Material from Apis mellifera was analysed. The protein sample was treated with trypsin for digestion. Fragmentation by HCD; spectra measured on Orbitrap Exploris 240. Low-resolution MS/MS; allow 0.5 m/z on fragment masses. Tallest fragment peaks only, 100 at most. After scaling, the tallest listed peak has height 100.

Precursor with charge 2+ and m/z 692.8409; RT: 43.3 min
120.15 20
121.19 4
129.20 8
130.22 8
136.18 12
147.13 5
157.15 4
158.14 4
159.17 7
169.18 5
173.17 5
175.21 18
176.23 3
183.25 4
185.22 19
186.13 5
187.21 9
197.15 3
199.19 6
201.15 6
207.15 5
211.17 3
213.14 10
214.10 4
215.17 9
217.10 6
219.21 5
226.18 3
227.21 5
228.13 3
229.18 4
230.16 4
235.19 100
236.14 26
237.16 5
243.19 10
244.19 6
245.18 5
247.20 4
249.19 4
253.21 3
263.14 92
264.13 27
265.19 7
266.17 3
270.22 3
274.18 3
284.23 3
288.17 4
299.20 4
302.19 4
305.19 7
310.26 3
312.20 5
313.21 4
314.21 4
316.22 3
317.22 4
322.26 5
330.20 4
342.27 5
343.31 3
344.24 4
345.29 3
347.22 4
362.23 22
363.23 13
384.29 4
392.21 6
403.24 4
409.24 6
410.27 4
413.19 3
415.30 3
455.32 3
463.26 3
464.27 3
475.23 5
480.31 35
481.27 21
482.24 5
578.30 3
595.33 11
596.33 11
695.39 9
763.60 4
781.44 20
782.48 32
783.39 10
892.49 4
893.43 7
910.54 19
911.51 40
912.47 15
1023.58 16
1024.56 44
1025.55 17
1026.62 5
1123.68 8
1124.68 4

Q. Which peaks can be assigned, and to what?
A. 175.21 [y1 +R]; 322.26 [y2 +F]; 409.24 [y3 +S]; 480.31 [y4 +A]; 595.33 [y5 +D]; 781.44 [y7 +SV]; 910.54 [y8 +E]; 1023.58 [y9 +L]; 263.14 [b2 +DF]; 362.23 [b3 +V]; 475.23 [b4 +L]; 157.15 [y1-H2O]; 305.19 [y2-NH3]; 392.21 [y3-NH3]; 463.26 [y4-NH3]; 578.30 [y5-NH3]; 892.49 [y8-H2O]; 893.43 [y8-NH3]; 344.24 [b3-H2O]; 235.19 [a2]; 120.15 [Imm-F]

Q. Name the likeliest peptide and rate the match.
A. DFVLESVDASFR
Match confidence: 99%

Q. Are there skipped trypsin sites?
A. It has none.

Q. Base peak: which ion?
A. Ion: a2. m/z: 235.19. Corresponds to the first 2 residues (DF), charge 1+, minus CO.